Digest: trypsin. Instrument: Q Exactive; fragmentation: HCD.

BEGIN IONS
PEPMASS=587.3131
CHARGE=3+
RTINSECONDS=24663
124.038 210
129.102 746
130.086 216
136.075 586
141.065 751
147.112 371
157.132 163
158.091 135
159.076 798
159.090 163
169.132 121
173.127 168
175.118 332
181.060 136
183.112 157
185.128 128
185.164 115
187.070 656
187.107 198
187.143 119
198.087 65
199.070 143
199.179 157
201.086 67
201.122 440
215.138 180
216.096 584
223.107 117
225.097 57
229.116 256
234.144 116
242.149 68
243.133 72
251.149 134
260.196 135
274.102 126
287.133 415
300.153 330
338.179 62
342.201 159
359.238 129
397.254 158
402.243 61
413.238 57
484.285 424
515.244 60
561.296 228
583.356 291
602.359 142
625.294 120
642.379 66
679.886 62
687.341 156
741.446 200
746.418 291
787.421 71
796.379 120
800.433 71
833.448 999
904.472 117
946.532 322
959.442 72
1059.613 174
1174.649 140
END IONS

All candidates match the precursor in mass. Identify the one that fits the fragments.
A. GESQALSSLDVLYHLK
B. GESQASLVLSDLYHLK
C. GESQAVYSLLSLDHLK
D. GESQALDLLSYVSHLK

Select D (GESQALDLLSYVSHLK). b and y ions that find a matching peak: 8 for A, 7 for B, 8 for C and 13 for D.

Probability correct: 99%
Marked peaks: y1-H2O at 129.102, y1-NH3 at 130.086, imm Y at 136.075, y1 at 147.112, int AL-CO at 157.132, a2 at 159.076, int LS-CO at 173.127, int LS-H2O at 183.112, int AL at 185.128, b2 at 187.070, int VS at 187.107, int SQ-H2O at 198.087, int LS at 201.122, int SQ at 216.096, int SH at 225.097, int LD at 229.116, int HL at 251.149, y2 at 260.196, b3 at 274.102, int SQA at 287.133, int ALD at 300.153, int SHL at 338.179, int LDL at 342.201, y3 at 397.254, int ALDL at 413.238, y4 at 484.285, y5 at 583.356, y12++ at 679.886, y6 at 746.418, b8-H2O at 796.379, y7 at 833.448, y8 at 946.532, y9 at 1059.613, y10 at 1174.649